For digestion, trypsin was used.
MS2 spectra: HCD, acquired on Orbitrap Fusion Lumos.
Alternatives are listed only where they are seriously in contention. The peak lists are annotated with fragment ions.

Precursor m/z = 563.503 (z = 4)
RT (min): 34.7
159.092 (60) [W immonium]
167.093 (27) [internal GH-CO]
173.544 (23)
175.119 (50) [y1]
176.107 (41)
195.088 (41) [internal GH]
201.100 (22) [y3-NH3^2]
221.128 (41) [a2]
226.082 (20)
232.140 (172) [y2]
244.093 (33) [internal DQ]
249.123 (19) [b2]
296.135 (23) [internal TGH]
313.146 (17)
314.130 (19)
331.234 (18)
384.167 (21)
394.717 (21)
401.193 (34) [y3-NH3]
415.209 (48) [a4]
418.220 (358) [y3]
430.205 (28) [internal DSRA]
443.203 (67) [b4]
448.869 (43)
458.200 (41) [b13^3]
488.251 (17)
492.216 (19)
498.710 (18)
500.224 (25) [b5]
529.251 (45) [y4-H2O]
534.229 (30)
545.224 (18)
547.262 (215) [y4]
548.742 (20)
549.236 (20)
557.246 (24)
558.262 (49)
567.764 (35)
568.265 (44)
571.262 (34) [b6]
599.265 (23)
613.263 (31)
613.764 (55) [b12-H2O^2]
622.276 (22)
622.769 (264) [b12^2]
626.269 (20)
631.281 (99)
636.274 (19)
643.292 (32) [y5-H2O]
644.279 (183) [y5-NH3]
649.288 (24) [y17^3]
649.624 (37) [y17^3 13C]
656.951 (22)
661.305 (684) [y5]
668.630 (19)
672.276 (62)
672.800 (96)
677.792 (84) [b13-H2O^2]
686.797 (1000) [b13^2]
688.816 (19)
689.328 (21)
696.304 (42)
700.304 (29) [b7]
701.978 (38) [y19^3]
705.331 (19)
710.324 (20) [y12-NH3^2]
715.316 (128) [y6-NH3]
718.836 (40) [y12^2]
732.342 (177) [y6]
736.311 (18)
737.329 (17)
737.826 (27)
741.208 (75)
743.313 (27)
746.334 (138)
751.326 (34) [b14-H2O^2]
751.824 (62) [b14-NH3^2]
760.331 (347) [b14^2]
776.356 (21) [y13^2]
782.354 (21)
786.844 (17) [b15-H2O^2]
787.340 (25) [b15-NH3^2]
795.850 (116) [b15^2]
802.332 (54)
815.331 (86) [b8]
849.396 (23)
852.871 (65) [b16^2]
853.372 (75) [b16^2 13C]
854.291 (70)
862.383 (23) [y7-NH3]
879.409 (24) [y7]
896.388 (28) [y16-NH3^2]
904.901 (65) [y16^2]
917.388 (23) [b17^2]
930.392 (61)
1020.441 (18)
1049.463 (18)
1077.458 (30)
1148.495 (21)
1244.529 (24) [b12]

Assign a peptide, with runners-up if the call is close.
FTGHGAEDSRADQFANEWGR, probability 99%

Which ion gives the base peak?
You are looking at b13^2 at m/z 686.797, which corresponds to the first 13 residues (FTGHGAEDSRADQ), charge 2+.

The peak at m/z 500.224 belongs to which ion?
The signal at m/z 500.224 is annotated b5: the first 5 residues (FTGHG), charge 1+.

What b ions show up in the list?
b2, b4, b5, b6, b7, b8, b12, b13, b14, b15, b16 and b17.

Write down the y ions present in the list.
y1, y2, y3, y4, y5, y6, y7, y12, y13, y16, y17 and y19.